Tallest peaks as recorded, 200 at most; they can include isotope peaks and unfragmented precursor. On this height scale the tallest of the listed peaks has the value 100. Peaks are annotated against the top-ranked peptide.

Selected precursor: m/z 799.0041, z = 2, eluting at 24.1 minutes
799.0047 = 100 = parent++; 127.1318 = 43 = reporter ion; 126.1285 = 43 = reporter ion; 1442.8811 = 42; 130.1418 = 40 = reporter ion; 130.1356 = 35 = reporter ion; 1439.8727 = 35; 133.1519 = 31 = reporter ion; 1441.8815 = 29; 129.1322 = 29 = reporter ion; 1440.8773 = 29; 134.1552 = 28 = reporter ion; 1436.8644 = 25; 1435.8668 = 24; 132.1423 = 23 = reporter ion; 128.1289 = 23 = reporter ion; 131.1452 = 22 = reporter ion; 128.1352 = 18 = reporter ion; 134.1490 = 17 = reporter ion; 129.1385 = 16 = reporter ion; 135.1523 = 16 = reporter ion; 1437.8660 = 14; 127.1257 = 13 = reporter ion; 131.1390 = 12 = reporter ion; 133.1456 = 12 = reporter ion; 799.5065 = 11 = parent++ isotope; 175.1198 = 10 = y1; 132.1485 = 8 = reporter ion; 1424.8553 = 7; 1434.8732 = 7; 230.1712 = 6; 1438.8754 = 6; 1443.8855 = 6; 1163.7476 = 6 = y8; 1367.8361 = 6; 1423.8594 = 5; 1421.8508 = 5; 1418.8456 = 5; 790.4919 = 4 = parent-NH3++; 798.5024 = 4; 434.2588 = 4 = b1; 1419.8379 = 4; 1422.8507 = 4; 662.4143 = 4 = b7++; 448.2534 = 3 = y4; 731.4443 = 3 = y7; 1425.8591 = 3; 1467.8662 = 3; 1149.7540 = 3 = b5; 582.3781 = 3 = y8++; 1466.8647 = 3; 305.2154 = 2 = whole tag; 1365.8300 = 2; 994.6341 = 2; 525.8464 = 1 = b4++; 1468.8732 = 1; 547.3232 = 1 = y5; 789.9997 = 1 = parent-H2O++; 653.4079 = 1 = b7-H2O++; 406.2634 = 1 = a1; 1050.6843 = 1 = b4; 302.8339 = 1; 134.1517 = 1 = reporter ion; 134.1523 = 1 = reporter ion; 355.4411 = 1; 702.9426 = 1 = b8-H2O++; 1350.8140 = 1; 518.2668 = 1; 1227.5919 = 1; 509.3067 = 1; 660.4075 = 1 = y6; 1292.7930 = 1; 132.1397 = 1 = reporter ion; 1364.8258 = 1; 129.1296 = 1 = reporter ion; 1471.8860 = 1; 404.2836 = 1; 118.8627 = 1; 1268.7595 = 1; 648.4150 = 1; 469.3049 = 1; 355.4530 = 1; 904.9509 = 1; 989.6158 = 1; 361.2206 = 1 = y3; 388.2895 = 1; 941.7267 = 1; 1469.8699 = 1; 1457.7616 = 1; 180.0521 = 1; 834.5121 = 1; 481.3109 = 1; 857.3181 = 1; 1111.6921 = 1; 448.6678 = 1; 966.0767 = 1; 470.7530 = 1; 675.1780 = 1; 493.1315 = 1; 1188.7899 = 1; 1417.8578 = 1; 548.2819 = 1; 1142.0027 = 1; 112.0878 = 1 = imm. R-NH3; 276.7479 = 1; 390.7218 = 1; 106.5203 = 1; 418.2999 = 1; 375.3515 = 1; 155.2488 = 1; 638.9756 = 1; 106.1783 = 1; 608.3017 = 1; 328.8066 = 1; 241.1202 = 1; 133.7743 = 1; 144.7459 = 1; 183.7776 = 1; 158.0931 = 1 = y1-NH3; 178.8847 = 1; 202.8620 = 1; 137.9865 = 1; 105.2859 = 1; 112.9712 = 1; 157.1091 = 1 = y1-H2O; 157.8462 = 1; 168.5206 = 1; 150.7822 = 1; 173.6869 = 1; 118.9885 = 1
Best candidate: (tmtpro)-EK(tmtpro)ALVSSVR, probability 0.99
Modifications: a TMTpro tag on the N-terminus and a TMTpro tag on K2; Elemental formula: C58[13C]14H127N15[15N]4O20; Error: +5.0 ppm; Bonds covered: 8 of 8; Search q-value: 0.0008; Taxon: Mus musculus; Observed mass: 1595.994 Da; Residues the ladder does not order: none

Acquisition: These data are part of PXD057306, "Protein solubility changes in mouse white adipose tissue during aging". In terms of species, the sample is from Mus musculus. Experimental condition: run type: fraction series; material: white adipose tissue; fraction: basic pH reverse phase fraction 34. Enzymatic digestion was performed using trypsin. The measurements used Q Exactive HF as the mass spectrometer and HCD for fragmentation.